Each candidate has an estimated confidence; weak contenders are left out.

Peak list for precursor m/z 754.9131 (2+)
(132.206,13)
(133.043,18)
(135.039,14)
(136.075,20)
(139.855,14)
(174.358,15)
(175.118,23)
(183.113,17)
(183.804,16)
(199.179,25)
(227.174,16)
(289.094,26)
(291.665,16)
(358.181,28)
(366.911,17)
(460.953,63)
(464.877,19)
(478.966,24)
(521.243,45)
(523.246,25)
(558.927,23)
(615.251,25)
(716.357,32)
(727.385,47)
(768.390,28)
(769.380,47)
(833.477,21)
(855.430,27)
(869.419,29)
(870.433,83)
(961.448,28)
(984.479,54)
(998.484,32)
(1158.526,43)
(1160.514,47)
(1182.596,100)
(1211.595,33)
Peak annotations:
| m/z | ion |
|---|---|
| 175.118 | y1 |
| 727.385 | y7 |
| 855.430 | y8 |
| 984.479 | y9 |
| 1211.595 | y11 |
| 227.174 | b2 |
| 199.179 | a2 |
Candidates, best first: {"ILANLEQGGNPINR": 0.90}
Modified residues: none
Chemical formula: C64H109N21O21
Precursor mass error: +0.6 ppm
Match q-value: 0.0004
Residues whose order the peaks leave open: N4-L5, G8-N13

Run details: The specimen is from Paramecium tetraurelia. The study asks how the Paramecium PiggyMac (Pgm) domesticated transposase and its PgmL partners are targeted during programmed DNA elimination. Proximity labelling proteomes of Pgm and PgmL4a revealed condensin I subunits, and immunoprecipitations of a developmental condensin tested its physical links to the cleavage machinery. Enzyme used for proteolysis: trypsin. The mass spectrometer was timsTOF Pro 2.